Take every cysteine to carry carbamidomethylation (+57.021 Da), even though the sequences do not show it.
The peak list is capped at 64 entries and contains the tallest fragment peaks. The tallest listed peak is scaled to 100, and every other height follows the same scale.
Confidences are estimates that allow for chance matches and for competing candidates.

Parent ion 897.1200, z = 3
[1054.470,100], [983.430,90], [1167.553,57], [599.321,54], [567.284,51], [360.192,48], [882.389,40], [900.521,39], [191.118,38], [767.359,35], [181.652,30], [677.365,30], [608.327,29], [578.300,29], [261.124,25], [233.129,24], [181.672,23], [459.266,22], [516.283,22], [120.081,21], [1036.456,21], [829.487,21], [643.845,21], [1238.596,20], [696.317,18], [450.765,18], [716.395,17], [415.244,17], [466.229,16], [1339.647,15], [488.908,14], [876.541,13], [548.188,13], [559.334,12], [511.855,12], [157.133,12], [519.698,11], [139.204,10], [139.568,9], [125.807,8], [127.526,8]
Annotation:
* 120.081 = immonium F
* 191.118 = a2+
* 233.129 = int. PY-CO
* 261.124 = int. PY
* 360.192 = int. PYV
* 466.229 = y3+
* 567.284 = y4+
* 578.300 = b5+
* 677.365 = b6+
* 696.317 = y5+
* 767.359 = y6+
* 882.389 = y7+
* 983.430 = y8+
* 1036.456 = y9-H2O+
* 1054.470 = y9+
* 1167.553 = y10+
* 1238.596 = y11+
* 1339.647 = y12+
Sequences that fit:
#1 AFPYVVVTGIAMTTALATDAETTW[Dioxidation]K: fairly high, 85%
#2 anything else: very low, 15%
Modified residues: dioxidation on W24 | Elemental formula: C122H189N27O39S | Theoretical neutral mass: 2688.3357 Da | Intensity explained: 61% | Source protein: 3-oxoacyl-[acyl-carrier-protein] synthase 2 (kasB, P9WQD7) | Protein's organism: Mycobacterium tuberculosis | Measured neutral mass: 2688.338 Da | Stretches of unproven order: A1-V5, V7-T13, T23-K25

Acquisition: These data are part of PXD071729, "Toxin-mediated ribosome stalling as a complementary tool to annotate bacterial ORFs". Material from Mycobacterium tuberculosis H37Rv was analysed. Proteins were cut into peptides with trypsin. The mass spectrometer used for acquisition was Orbitrap Eclipse.